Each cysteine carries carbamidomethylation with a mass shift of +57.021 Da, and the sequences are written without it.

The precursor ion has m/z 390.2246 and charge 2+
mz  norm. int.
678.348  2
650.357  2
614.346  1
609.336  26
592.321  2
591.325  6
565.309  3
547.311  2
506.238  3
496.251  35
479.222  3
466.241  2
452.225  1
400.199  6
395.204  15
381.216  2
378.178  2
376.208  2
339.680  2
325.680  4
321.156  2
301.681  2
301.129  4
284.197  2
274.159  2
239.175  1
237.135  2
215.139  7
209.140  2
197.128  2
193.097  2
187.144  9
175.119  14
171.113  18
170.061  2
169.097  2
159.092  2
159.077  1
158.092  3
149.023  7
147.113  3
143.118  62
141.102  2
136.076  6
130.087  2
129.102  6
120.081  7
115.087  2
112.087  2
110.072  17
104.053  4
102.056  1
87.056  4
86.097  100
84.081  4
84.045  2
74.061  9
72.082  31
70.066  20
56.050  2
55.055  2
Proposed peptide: GLLTGYR
Reliability: almost certain
Molecular formula: C35H58N10O10; Calculated monoisotopic mass: 778.4337 Da; Error: +1.2 ppm; Organism: Myxococcus xanthus; Measured neutral mass: 778.435 Da; Order taken from the database: G1-L2, G5-Y6
Matched peaks:
86.097 → Imm-L/I
143.118 → a2
496.251 → y4
609.336 → y5
171.113 → b2
395.204 → y3
175.119 → y1
74.061 → Imm-T
187.144 → int. LT-CO
215.139 → int. LT
136.076 → Imm-Y
591.325 → y5-H2O
158.092 → y1-NH3
479.222 → y4-NH3
112.087 → Imm-R-NH3
321.156 → y2-NH3
197.128 → int. LT-H2O
378.178 → y3-NH3
284.197 → b3
381.216 → p-H2O(2+)
159.077 → int. TG

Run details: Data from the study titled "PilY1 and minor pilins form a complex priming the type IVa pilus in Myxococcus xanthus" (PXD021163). Sample source (organism): Myxococcus xanthus DK 1622. The study asks how PilY1 and four minor pilins contribute to type IVa pilus extension in Myxococcus xanthus. Label-free proteomics was used on whole-cell extracts of cells grown on CTT agar and on pull-downs of tagged PilY1.3 or PilW3 against tagged GFP controls, to find interaction partners within the pilus machine. The sample: strain: DK1622 derivative. Proteins were cut into peptides with trypsin. Measurements were performed with Q Exactive as the instrument.